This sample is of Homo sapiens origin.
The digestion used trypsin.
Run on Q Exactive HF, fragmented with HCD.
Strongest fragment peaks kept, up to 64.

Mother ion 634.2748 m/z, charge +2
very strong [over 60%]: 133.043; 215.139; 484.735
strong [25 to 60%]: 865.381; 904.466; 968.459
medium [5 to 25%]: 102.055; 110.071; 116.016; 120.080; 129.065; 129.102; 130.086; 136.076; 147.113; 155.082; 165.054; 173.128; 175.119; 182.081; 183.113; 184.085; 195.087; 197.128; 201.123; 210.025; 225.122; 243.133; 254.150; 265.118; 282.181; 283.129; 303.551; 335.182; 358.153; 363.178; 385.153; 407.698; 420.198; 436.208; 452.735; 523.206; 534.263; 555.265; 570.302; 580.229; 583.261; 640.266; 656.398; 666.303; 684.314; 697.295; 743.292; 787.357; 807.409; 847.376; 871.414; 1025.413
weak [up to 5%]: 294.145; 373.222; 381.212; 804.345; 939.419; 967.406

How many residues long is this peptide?
11 amino acid residues.

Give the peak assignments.
182.081 -> y1 +Y; 283.129 -> y2 +T; 640.266 -> y5 +HGY; 697.295 -> y6 +G; 865.381 -> y8 +PA; 1025.413 -> y9 +C[Carbamidomethyl]; 243.133 -> b2 +EI; 265.118 -> y2-H2O; 847.376 -> y8-H2O; 225.122 -> b2-H2O; 385.153 -> b3-H2O; 804.345 -> b8-H2O; 967.406 -> b9-H2O; 102.055 -> a1; 215.139 -> a2; 358.153 -> int(HGY); 363.178 -> int(PAGH); 420.198 -> int(PAGHG); 583.261 -> int(PAGHGY); 110.071 -> H immonium; 133.043 -> C(cam) immonium; 136.076 -> Y immonium

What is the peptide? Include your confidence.
EIC[Carbamidomethyl]PAGHGYTY, probability 99%

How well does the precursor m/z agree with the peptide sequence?
The mass error is +0.9 ppm, as the calculated m/z is 634.2742.

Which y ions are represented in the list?
y1, y2, y5, y6, y8 and y9.